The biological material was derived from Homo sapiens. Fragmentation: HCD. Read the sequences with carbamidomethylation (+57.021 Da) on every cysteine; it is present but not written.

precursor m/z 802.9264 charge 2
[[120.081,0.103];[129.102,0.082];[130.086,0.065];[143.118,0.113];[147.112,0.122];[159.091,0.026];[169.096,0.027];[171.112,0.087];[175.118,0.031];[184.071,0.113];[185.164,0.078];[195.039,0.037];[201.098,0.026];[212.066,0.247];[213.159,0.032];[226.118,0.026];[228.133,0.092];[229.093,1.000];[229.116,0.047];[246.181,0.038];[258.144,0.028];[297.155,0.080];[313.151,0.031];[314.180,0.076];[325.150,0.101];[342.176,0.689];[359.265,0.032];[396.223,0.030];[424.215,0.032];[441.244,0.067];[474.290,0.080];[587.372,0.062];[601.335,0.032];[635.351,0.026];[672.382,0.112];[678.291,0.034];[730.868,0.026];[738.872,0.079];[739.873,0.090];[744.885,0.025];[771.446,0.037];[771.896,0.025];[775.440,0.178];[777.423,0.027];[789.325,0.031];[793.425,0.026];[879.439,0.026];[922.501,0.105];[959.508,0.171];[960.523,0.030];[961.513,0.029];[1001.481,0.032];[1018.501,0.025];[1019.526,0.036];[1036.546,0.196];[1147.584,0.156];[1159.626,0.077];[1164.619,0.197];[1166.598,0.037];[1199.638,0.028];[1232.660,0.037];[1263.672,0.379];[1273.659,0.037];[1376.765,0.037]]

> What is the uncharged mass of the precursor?
Taking the proton mass 1.00728 off the m/z and then multiplying by 2 gives 1603.838 Da.

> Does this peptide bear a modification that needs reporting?
Nope.

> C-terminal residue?
That is lysine (K).

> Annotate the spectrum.
mz,ion
147.112,y1+ +K
246.181,y2+ +V
359.265,y3+ +L
474.290,y4+ +D
587.372,y5+ +L
775.440,y7+ +GM
922.501,y8+ +F
1036.546,y9+ +N
1263.672,y11+ +VQ
1376.765,y12+ +I
229.093,b2+ +NN
342.176,b3+ +I
441.244,b4+ +V
129.102,y1-H2O+
130.086,y1-NH3+
1019.526,y9-NH3+
1147.584,y10-NH3+
212.066,b2-NH3+
325.150,b3-NH3+
424.215,b4-NH3+
201.098,a2+
314.180,a3+
185.164,int IV-CO
213.159,int IV
228.133,int NI
229.116,int LD
120.081,F immonium

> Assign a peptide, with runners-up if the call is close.
NNIVQNFGMLDLVK
Est. probability: 0.99
Competing matches: none close

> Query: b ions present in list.
b2, b3 and b4.

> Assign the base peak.
m/z 229.093 represents b2+, namely the first 2 residues (NN), charge 1+.

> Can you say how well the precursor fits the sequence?
Referenced to the computed m/z of 802.9269, the error is -0.6 ppm.